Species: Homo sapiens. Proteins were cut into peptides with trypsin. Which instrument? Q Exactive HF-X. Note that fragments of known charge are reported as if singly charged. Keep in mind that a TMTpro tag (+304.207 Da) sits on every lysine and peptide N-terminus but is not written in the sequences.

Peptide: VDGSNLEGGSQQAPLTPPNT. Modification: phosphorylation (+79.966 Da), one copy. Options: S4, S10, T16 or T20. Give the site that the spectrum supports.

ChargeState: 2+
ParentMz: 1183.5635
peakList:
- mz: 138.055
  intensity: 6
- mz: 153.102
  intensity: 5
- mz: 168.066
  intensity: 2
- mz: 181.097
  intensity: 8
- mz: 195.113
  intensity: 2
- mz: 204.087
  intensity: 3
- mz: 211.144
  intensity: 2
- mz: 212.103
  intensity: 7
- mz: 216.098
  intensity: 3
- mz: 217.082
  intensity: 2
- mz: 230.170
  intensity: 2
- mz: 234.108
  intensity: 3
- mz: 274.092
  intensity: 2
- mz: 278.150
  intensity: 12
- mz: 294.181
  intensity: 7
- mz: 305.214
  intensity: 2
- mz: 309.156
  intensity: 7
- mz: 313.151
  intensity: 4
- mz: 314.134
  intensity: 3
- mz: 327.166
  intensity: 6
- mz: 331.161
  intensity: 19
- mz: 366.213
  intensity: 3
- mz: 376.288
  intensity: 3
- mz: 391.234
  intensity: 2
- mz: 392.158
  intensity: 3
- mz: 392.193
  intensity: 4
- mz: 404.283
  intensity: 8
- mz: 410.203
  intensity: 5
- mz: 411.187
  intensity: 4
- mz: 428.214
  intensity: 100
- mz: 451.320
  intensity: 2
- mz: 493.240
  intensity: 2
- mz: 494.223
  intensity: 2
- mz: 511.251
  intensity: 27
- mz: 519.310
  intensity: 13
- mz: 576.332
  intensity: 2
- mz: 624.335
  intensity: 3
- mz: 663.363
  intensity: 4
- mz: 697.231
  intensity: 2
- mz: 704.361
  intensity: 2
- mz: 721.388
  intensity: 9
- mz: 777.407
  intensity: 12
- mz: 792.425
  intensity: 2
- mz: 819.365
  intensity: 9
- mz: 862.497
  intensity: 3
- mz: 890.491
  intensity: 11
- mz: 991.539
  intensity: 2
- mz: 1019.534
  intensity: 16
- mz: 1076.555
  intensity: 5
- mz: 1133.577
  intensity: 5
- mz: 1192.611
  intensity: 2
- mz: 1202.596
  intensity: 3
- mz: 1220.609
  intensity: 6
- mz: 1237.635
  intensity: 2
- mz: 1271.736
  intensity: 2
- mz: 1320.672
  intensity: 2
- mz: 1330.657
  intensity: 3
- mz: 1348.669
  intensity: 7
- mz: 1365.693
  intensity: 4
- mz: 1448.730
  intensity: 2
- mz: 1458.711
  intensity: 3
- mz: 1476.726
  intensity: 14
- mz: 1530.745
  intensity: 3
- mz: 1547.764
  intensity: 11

The site turns out to be T16: VDGSNLEGGSQQAPLT(ph)PPNT. Looking at y2 at 234.108, y3 at 331.161 and y4 at 428.214, the match is with T16, not with T20. Ion evidence (y7 at 819.365, b12 at 1476.726 and b13 at 1547.764) fits T16, not S10. The evidence from b5 at 777.407, b7 at 1019.534 and b12 at 1476.726 fits T16 and not S4.

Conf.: confident
Interpreted peaks:
y4	428.214
y5-H3PO4	511.251
y3	331.161
b7	1019.534
b12	1476.726
b2	519.310
b5	777.407
b6	890.491
b13	1547.764
y7	819.365
y7-H3PO4	721.388
b1	404.283
b11	1348.669
int(PPN)	309.156
int(PN)	212.103
b10	1220.609
b9	1133.577
y4-H2O	410.203
b8	1076.555
y4-NH3	411.187
y3-H2O	313.151
b4	663.363
a6	862.497
y3-NH3	314.134
b10-H2O	1202.596
b11-H2O	1330.657
y2-H2O	216.098
a1	376.288
y6-H3PO4	624.335
y2	234.108
b12-H2O	1458.711
int(PLT(ph))	392.158
b13-NH3	1530.745
y8-H3PO4	792.425
cleaved tag	305.214
a12	1448.730
b3	576.332
a7	991.539
int(PP)	195.113
a11	1320.672
int(PL)	211.144
y2-NH3	217.082
a10	1192.611